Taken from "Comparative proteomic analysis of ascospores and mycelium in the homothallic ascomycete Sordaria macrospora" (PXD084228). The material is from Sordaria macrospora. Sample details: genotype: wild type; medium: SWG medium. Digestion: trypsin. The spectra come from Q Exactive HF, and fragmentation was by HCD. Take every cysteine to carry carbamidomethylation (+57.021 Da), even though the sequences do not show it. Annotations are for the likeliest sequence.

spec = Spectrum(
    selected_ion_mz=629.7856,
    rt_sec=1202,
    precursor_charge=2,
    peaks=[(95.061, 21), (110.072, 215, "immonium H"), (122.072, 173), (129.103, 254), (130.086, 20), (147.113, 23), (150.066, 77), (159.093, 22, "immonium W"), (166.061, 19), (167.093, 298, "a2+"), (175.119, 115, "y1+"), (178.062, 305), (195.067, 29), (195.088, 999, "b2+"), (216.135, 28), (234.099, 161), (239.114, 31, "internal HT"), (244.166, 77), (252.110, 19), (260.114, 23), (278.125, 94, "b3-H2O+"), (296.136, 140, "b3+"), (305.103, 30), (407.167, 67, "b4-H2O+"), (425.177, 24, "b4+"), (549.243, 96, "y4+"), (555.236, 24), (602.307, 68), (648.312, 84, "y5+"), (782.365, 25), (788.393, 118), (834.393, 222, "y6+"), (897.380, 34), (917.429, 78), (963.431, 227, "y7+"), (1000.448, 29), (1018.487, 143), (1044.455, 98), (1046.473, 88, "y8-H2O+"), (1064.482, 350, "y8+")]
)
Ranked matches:
1. GHTEWVS[Formyl]CVR, probability 90%
Modified residues: formylation on S7
Molecular formula: C53H79N17O17S
Calculated mass: 1257.5561 Da
Precursor mass error: +0.5 ppm
Matched intensity: 62%
Backbone bonds with an ion: 6 of 9
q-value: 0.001
Observed mass: 1257.557 Da